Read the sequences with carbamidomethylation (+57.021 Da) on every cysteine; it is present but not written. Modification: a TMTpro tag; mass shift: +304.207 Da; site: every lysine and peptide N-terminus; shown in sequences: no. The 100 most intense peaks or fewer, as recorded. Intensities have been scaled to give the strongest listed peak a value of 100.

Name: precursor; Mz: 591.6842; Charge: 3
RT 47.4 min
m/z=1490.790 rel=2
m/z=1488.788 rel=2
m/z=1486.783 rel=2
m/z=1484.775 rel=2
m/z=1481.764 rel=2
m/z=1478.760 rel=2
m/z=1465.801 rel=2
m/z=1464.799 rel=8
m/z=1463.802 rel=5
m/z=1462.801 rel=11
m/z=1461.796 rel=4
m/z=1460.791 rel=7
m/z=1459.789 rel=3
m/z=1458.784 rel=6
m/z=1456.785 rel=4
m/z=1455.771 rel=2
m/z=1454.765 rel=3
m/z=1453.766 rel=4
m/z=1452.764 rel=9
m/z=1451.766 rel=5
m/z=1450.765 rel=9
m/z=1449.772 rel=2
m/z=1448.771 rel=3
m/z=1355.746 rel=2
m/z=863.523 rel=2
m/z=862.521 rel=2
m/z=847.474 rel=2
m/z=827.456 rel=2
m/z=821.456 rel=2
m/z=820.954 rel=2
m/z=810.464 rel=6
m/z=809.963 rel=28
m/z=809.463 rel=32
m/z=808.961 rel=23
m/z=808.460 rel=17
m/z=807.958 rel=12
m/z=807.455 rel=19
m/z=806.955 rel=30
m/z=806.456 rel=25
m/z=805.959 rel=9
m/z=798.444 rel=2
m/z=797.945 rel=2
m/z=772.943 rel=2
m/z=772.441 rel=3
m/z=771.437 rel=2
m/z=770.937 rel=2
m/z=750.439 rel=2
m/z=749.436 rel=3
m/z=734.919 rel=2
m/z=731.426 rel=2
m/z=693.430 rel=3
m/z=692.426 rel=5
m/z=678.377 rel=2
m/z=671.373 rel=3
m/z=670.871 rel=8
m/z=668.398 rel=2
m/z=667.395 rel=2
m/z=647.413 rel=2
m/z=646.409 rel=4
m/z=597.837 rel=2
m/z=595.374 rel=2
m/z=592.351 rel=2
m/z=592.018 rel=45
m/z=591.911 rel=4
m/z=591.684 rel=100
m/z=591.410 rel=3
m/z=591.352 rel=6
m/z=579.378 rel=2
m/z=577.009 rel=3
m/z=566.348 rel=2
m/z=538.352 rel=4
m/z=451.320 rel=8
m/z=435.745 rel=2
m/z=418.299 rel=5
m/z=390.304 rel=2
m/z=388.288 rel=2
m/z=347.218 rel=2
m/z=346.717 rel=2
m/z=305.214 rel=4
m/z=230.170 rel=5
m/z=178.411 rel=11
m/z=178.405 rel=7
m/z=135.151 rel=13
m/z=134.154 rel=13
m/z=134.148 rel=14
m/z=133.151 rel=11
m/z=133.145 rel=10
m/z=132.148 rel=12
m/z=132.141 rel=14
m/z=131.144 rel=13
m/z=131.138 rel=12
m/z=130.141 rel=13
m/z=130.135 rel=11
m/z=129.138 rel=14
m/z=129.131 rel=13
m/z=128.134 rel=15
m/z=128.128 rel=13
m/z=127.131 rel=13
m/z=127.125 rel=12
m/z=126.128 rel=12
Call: ISGLGLTPEQK plus a sodium ion in place of a proton (+21.982 Da), site not determined (confidence 0.40)
What each peak is: tag reporter at 126.128; tag reporter at 127.125; tag reporter at 127.131; tag reporter at 128.128; tag reporter at 128.134; tag reporter at 129.131; tag reporter at 129.138; tag reporter at 130.135; tag reporter at 130.141; tag reporter at 131.138; tag reporter at 131.144; tag reporter at 132.141; tag reporter at 132.148; tag reporter at 133.145; tag reporter at 133.151; tag reporter at 134.148; tag reporter at 134.154; tag reporter at 135.151; intact tag at 305.214; a1 at 390.304; b1 at 418.299; y1 at 451.320; y2 at 579.378; p+++ at 591.684; p+++ isotope at 592.018; p+++ 2nd isotope at 592.351; y8-NH3++ at 597.837; y10++ at 678.377; y4 at 827.456; y10 at 1355.746

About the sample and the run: Species of origin: Homo sapiens. Experimental condition: strain: HCT116; material: cell lysate; extract: soluble fraction after 48-58 °C heat gradient; multiplexed treatments: water control, O-acetyl-ADP-ribose, ADP-ribose, nicotinamide, NAD, AMP (1 mM each). The protein sample was treated with trypsin for digestion. Acquisition details: instrument Orbitrap Fusion Lumos, fragmentation HCD.